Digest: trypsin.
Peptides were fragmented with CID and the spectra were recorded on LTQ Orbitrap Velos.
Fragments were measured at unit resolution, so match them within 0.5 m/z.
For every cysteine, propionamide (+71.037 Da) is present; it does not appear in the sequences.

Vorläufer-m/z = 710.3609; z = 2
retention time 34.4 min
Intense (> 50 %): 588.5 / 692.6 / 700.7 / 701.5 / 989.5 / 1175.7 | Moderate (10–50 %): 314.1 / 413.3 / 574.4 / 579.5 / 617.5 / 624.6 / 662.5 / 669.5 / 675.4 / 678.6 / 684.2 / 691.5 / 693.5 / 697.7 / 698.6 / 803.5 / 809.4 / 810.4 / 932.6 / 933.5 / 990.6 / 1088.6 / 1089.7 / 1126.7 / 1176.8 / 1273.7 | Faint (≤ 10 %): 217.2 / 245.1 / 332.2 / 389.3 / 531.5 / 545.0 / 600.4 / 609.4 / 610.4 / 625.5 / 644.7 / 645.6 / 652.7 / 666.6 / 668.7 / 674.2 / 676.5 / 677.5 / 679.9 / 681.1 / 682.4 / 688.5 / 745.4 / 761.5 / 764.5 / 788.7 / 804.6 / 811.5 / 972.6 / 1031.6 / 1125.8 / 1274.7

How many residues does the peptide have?
The peptide has 13 residues.

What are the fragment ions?
y9 at 989.5, prec-H2O²⁺ at 701.5, y11²⁺ at 588.5, y11 at 1175.7, y9 iso1 at 990.6, y10 at 1088.6, y11 iso1 at 1176.8, y5 at 574.4, y6 at 675.4, y7 at 803.5, y8 at 932.6, b4-H2O at 413.3, y10 iso1 at 1089.7, b6 at 617.5, y11-H2O²⁺ at 579.5, b12 at 1273.7, b11-H2O at 1126.7, y8 iso1 at 933.5, y3 at 389.3, b10 at 1031.6, a2 at 217.2, b12 iso1 at 1274.7, y10²⁺ at 545.0, y7 iso1 at 804.6, b3 at 332.2, b7 at 745.4, y9-NH3 at 972.6, y6 iso1 at 676.5, b2 at 245.1, b6-NH3 at 600.4

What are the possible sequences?
* MISVGEQTGQLEK: 99%

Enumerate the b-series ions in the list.
b2, b3, b6, b7, b10 and b12.

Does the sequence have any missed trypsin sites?
Missed sites: 0.